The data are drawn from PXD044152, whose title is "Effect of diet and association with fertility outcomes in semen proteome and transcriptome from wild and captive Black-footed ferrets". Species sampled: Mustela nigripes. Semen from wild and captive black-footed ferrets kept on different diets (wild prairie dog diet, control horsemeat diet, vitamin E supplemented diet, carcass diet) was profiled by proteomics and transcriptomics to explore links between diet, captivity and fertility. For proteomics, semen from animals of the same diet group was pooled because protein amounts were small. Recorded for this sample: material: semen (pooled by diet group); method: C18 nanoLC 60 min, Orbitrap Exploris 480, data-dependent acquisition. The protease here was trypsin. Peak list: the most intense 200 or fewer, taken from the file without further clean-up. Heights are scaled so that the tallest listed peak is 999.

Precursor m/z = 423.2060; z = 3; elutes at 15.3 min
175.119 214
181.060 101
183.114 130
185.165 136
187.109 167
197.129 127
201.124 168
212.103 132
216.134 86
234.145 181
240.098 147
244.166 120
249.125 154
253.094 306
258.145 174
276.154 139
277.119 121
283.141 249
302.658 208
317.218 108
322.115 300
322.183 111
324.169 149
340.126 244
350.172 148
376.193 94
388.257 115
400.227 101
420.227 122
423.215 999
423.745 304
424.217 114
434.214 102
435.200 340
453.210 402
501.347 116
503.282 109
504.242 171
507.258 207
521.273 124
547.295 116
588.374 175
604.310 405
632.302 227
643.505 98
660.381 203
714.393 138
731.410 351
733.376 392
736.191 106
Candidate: DHSLPNPSWSK - confident, 99%
Chemical formula: C56H82N16O18; Error: -2.5 ppm; Cleavages seen: 7 of 10; Observed mass: 1266.596 Da; Order not fixed by the main ion series: D1-H2, P5-N6, S10-K11
Ion assignments:
216.13 → y2-H2O
234.15 → y2
253.09 → b2
302.66 → y5²⁺
322.12 → b3-H2O
340.13 → b3
420.23 → y3
435.20 → b4-H2O
453.21 → b4
507.26 → y4
604.31 → y5